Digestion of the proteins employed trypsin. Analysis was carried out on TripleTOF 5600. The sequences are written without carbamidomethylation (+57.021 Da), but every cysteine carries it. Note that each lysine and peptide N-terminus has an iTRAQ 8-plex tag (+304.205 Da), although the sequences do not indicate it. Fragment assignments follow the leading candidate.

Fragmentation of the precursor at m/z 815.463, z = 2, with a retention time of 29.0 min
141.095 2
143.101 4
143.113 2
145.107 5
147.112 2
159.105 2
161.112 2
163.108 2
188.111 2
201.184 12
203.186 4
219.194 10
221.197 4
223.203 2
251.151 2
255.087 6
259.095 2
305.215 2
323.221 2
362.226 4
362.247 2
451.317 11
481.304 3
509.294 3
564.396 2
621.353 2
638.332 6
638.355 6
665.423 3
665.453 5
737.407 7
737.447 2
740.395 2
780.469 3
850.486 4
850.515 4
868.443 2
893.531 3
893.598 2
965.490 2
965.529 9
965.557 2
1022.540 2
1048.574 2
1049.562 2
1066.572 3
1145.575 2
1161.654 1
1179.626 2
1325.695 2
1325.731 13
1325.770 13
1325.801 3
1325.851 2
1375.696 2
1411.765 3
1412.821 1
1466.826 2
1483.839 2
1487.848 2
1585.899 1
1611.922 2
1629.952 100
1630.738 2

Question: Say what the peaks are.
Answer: y1 +K = 451.317, y2 +I = 564.396, y3 +T = 665.453, y4 +D = 780.469, y5 +I = 893.531, b1 +G = 362.226, b2 +F = 509.294, b3 +E = 638.355, b4 +V = 737.407, b5 +I = 850.486, b6 +D = 965.529, b7 +T = 1066.572, b8 +I = 1179.626, b7-H2O = 1048.574, b8-H2O = 1161.654, a2 = 481.304, parent = 1629.952, cleaved tag = 305.215

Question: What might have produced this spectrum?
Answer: GFEVIDTIK
Est. probability: 0.99

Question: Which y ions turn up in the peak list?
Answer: y1, y2, y3, y4 and y5.

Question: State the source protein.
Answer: Cationic peroxidase 1 (PNC1, P22195), residues 98 to 106 (not unique: other genes encoding it, 4).

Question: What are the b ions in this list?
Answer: b1, b2, b3, b4, b5, b6, b7 and b8.

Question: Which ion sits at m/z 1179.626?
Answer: The peak at m/z 1179.626 belongs to b8, i.e. the first 8 residues (GFEVIDTI), charge 1+.